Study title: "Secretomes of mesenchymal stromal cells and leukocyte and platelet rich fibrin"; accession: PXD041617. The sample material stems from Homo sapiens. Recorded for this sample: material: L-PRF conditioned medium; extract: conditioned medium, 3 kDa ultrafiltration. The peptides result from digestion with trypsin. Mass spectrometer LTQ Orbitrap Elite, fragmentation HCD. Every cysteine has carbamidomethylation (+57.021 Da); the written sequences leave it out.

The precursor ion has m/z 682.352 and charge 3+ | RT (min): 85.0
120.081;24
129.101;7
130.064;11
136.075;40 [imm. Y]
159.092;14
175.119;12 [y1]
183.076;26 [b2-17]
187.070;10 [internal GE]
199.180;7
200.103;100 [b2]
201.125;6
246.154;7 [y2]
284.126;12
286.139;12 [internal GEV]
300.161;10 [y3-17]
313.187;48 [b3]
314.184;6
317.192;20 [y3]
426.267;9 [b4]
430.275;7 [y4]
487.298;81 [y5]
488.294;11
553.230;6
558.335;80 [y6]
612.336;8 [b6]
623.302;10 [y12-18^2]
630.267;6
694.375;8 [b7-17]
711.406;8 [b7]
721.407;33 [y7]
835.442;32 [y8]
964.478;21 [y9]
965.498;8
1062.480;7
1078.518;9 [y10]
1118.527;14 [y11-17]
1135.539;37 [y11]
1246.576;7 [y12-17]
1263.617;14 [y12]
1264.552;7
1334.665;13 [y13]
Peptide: AQLLGEVAQGNENYAGIAAR
ID confidence: high, 99%
Also possible: none in contention
Modifications: none | Chemical formula: C87H141N27O30 | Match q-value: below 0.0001 | Protein: Talin-1 (TLN1, Q9Y490) | Protein positions: 1103-1122 | Termini: one end was not made by the enzyme | Residues the ladder does not order: A1-Q2, G5-E6